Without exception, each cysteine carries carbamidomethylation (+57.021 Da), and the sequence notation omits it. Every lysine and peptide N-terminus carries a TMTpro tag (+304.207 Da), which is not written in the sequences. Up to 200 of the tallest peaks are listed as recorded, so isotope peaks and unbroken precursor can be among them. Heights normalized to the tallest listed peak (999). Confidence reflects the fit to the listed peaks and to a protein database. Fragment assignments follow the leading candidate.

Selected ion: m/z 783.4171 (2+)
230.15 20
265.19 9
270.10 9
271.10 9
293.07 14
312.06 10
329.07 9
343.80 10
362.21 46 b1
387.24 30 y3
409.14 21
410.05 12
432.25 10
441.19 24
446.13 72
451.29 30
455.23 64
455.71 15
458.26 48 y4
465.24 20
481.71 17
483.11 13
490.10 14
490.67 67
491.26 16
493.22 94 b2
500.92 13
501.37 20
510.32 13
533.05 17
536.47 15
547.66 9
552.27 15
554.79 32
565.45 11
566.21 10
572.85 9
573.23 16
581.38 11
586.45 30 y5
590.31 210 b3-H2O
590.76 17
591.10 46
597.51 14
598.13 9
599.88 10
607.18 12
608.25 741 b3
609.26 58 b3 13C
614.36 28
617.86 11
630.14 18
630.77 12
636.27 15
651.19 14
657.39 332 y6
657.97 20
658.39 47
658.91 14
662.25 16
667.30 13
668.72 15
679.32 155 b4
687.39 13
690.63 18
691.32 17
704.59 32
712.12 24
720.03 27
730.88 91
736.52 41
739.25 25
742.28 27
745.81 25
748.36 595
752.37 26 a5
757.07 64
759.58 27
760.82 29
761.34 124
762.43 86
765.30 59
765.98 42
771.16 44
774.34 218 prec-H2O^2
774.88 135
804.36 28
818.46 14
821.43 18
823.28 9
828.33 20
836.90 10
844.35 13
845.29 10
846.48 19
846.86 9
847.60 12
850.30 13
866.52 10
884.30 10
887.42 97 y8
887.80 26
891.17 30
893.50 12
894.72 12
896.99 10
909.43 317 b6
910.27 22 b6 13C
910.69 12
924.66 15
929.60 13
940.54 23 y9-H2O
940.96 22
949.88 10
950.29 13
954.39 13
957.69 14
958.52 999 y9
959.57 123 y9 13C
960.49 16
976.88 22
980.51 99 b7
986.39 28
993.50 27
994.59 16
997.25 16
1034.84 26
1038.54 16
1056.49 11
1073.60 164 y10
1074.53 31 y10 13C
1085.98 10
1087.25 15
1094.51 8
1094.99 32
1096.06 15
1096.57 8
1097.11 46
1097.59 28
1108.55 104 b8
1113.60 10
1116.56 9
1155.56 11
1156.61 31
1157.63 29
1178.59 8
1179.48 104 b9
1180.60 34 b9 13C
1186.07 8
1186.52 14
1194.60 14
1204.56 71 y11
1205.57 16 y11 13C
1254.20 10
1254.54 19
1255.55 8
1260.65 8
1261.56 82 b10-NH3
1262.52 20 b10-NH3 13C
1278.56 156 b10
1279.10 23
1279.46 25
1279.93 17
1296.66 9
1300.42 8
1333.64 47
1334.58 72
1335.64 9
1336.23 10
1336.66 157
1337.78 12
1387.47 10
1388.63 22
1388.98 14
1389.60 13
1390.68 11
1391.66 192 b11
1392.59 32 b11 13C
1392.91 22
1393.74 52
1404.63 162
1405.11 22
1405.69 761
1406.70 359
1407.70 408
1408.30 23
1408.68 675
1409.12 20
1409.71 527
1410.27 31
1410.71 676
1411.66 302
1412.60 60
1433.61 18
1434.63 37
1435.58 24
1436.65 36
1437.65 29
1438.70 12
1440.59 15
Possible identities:
1) GMDATEAQAVLR | 0.99
Modifications: only the fixed ones; Molecular formula: C59[13C]7H113N17[15N]2O22S; Calculated monoisotopic mass: 1564.8204 Da; Share of listed intensity explained: 36%; Backbone bonds with an ion: 10 of 11; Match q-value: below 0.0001; Protein match: Large ribosomal subunit protein uL22 (rplV, A0A291QE21); Neutral mass: 1564.820 Da; Order not fixed by the main ion series: T5-E6

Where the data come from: organism=Streptomyces formicae. The sample: material: whole-cell biomass; medium: SFM agar; time: 5 days growth. The proteins had been digested by trypsin. Instrument: Orbitrap Eclipse; fragmentation: CID. MS2 resolution: low (0.5 m/z tolerance).